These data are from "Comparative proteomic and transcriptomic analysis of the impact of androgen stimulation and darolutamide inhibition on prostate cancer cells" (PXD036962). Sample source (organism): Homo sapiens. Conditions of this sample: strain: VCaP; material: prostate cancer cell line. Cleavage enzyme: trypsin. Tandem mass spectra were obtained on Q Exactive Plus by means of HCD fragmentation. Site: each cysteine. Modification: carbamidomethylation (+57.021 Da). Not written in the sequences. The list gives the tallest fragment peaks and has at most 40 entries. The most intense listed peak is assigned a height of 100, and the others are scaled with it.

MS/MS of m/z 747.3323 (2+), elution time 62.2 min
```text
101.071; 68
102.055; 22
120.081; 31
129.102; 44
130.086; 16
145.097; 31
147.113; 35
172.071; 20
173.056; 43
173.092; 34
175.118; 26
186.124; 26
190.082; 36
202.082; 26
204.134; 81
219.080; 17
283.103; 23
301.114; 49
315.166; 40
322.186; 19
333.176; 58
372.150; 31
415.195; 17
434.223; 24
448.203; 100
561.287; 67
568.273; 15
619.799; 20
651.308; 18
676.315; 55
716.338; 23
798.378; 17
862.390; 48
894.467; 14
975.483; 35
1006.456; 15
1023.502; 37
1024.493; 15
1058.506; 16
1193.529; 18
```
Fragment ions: 101.07 (immonium Q) | 102.06 (immonium E) | 129.10 (y_1-18) | 130.09 (y_1-17) | 147.11 (y_1) | 173.06 (b_2) | 186.12 (y_2-18) | 204.13 (y_2) | 219.08 (int AM(+15.99)) | 283.10 (b_3-18) | 301.11 (b_3) | 315.17 (y_3-18) | 333.18 (y_3) | 372.15 (b_4) | 415.20 (int LWD) | 448.20 (y_4) | 561.29 (y_5) | 568.27 (b_6-64) | 676.32 (y_6) | 862.39 (y_7) | 975.48 (y_8) | 1058.51 (y_9-64)
Best hit: DGQAM(+15.99)LWDLN(+0.98)EGK (confident)
Modified residues: oxidation on M5 and deamidation on N10
Theoretical neutral mass: 1492.6504 Da
Mass error: -0.2 ppm
From protein: Small ribosomal subunit protein RACK1 (RACK1, P63244)